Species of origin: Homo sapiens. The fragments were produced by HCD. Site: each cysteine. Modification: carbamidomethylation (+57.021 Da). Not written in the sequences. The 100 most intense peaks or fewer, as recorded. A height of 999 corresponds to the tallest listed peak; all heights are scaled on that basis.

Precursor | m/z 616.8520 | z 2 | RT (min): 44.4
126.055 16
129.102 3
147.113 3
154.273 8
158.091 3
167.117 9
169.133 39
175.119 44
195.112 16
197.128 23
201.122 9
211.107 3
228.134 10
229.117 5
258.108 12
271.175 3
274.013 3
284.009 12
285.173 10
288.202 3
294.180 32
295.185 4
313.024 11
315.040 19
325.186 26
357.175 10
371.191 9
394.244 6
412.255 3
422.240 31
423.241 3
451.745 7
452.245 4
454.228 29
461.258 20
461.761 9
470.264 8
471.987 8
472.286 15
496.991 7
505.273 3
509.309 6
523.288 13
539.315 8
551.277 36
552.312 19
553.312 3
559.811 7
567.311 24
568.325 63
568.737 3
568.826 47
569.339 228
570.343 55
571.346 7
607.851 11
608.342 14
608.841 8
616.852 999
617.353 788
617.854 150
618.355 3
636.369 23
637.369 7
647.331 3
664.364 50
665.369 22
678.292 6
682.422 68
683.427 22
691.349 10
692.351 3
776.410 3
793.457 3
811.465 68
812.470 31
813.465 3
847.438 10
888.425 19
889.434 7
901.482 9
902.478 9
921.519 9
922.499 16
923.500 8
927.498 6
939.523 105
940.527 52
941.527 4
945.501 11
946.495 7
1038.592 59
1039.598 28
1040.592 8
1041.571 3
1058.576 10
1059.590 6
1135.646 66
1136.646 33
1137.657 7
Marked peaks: 175.119: y1 +R, 288.202: y2 +L, 472.286: y4 +PS, 569.339: y5 +P, 285.173: y5++, 682.422: y6 +L, 811.465: y7 +E, 939.523: y8 +Q, 470.264: y8++, 1038.592: y9 +V, 1135.646: y10 +P, 568.325: y10++, 195.112: b2 +PP, 294.180: b3 +V, 422.240: b4 +Q, 551.277: b5 +E, 664.364: b6 +L, 945.501: b9 +PPS, 1058.576: b10 +L, 158.091: y1-NH3, 271.175: y2-NH3, 552.312: y5-NH3, 793.457: y7-H2O, 921.519: y8-H2O, 922.499: y8-NH3, 461.258: y8-H2O++, 559.811: y10-NH3++, 927.498: b9-H2O, 167.117: a2, 394.244: a4, 523.288: a5, 636.369: a6, 607.851: prec-H2O++, 608.342: prec-NH3++, 616.852: prec++, 169.133: internal-PV-CO, 197.128: internal-PV, 201.122: internal-SL, 228.134: internal-VQ, 258.108: internal-QE, 325.186: internal-PVQ, 357.175: internal-VQE, 371.191: internal-QEL, 454.228: internal-PVQE, 567.311: internal-PVQEL, 295.185: b3 M+1, 423.241: b4 M+1, 461.761: y8-H2O++ M+1, 553.312: y5-NH3 M+1, 568.826: y10++ M+1, 570.343: y5 M+1, 571.346: y5 M+2, 608.841: prec-NH3++ M+1, 617.353: prec++ M+1, 617.854: prec++ M+2, 618.355: prec++ M+3, 637.369: a6 M+1, 665.369: b6 M+1, 683.427: y6 M+1, 812.470: y7 M+1, 923.500: y8-NH3 M+1, 940.527: y8 M+1, 941.527: y8 M+2, 1039.598: y9 M+1, 1136.646: y10 M+1, 1137.657: y10 M+2
Leading candidate: PPVQELPPSLR - almost certain
PTMs: none
Molecular formula: C56H93N15O16
Mass error: -2.5 ppm
Matched intensity: 94%
Protein match: Zinc finger matrin-type protein 5 (ZMAT5, Q9UDW3)
Position in protein: 144-154
Organism: Homo sapiens
Observed mass: 1231.689 Da